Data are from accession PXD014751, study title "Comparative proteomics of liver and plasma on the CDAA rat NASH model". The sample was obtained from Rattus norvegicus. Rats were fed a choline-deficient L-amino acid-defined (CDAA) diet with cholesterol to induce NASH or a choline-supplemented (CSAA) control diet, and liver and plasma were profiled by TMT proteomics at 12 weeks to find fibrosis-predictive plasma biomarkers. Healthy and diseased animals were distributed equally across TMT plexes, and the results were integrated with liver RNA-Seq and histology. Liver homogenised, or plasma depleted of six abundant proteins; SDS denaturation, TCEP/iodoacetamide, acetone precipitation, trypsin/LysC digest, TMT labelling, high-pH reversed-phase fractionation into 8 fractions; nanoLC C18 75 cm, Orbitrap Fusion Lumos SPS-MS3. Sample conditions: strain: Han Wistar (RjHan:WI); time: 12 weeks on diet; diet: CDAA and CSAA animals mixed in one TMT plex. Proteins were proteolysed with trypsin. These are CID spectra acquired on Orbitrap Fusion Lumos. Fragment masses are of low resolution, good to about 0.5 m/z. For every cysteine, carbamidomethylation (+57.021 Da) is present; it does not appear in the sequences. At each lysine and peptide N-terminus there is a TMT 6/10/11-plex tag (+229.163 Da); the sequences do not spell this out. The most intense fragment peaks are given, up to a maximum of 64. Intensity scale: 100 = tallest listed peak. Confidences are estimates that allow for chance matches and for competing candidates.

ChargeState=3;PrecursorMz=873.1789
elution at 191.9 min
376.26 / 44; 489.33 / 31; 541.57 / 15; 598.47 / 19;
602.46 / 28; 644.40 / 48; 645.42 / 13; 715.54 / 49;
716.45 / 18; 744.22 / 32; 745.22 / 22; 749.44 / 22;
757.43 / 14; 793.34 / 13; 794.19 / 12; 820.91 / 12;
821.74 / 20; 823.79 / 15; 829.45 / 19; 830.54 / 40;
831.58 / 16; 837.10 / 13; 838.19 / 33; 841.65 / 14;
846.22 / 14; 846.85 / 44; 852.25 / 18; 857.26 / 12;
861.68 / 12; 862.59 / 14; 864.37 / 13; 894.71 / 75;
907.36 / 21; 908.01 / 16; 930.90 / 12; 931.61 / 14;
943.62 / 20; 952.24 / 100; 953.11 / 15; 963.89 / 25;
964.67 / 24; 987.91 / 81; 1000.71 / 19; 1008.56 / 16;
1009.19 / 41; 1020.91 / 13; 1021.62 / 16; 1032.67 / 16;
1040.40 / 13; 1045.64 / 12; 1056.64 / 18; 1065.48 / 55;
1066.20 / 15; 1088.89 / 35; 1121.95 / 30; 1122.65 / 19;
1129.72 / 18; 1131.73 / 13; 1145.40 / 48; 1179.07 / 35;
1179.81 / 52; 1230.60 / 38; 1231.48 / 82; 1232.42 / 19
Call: VLSDLGEGEKVSDDIIIK
Certainty: 99%
Modifications: only the fixed ones | Elemental formula: C108[13C]12H204N23[15N]3O37 | Mass error: -1.7 ppm | Intensity explained: 52% | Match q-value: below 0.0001 | Neutral mass: 2616.515 Da
Assigned peaks: 376.26 is y1; 489.33 is y2; 602.46 is y3; 644.40 is b4; 645.42 is b4 iso1; 715.54 is y4; 716.45 is y4 iso1; 744.22 is b10 2+; 757.43 is b5; 793.34 is b11 2+; 830.54 is y5; 831.58 is y5 iso1; 837.10 is b12 2+; 838.19 is y11 2+; 894.71 is b13 2+; 930.90 is y13 2+; 952.24 is b14 2+; 987.91 is y14 2+; 1008.56 is b15 2+; 1032.67 is y7; 1065.48 is b16 2+; 1088.89 is y16 2+; 1121.95 is b17 2+; 1129.72 is b9; 1131.73 is y8; 1145.40 is y17 2+